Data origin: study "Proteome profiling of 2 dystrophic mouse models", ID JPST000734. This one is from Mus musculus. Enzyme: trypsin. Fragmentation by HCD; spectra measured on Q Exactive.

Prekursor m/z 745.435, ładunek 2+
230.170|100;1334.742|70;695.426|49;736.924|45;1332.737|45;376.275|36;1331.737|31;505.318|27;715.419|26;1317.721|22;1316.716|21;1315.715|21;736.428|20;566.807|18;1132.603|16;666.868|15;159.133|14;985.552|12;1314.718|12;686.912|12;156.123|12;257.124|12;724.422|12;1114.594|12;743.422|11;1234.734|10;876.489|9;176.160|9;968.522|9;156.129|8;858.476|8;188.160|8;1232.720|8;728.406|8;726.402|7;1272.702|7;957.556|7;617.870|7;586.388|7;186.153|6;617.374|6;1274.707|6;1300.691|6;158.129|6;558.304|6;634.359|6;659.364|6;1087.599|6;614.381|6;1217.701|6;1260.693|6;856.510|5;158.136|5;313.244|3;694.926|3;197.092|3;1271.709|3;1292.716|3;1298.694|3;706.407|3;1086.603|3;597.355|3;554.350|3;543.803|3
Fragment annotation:
* 230.170 = intact tag
* 376.275 = y1
* 505.318 = y2
* 586.388 = a2
* 597.355 = b2-NH3
* 614.381 = b2
* 634.359 = y3
* 726.402 = b3-NH3
* 736.428 = precursor-H2O 2+
* 736.924 = precursor-NH3 2+
* 743.422 = b3
* 856.510 = b4
* 858.476 = y5-H2O
* 876.489 = y5
* 957.556 = a5
* 968.522 = b5-NH3
* 985.552 = b5
* 1086.603 = a6
* 1114.594 = b6
Best candidate: (tmt)-RK(succ)ELEEK(tmt) (0.80) / (tmt)-LRDEIEEK(tmt) (0.10)